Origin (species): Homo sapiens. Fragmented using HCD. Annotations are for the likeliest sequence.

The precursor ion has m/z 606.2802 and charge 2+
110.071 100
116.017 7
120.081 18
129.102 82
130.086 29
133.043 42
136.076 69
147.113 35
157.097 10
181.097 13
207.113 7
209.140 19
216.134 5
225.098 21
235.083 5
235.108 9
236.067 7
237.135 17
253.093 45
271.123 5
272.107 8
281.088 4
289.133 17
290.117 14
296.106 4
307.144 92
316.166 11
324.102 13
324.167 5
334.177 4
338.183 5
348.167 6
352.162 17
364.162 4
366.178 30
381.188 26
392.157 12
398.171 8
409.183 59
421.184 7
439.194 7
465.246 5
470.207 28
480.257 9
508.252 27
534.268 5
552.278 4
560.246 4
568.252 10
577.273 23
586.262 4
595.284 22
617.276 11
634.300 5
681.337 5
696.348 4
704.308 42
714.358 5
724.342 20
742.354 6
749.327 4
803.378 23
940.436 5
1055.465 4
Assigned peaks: 147.113: y1 +K, 307.144: y2 +C[Carbamidomethyl], 470.207: y3 +Y, 617.276: y4 +F, 704.308: y5 +S, 803.378: y6 +V, 940.436: y7 +H, 1055.465: y8 +D, 157.097: b1 +[Carbamyl]-I, 409.183: b3 +DH, 508.252: b4 +V, 595.284: b5 +S, 742.354: b6 +F, 130.086: y1-NH3, 289.133: y2-H2O, 290.117: y2-NH3, 577.273: b5-H2O, 724.342: b6-H2O, 129.102: a1, 381.188: a3, 480.257: a4, 714.358: a6, 207.113: int(SF-CO), 209.140: int(HV-CO), 225.098: int(DH-CO), 235.108: int(SF), 237.135: int(HV), 253.093: int(DH), 296.106: int(YC[Carbamidomethyl]-CO), 316.166: int(VSF-H2O), 324.102: int(YC[Carbamidomethyl]), 324.167: int(HVS), 334.177: int(VSF), 352.162: int(DHV), 398.171: int(SFY), 439.194: int(DHVS), 110.071: imm H, 120.081: imm F, 133.043: imm C(cam), 136.076: imm Y
Ranking:
#1 [Carbamyl]-IDHVSFYC[Carbamidomethyl]K (99%)
Mods: carbamylation on the N-terminus and carbamidomethylation on C8
Monoisotopic mass: 1210.5441 Da
Precursor error: +1.4 ppm
Matched intensity: 86%
Bond coverage: 8 of 8
Taxon: Homo sapiens
Measured neutral mass: 1210.546 Da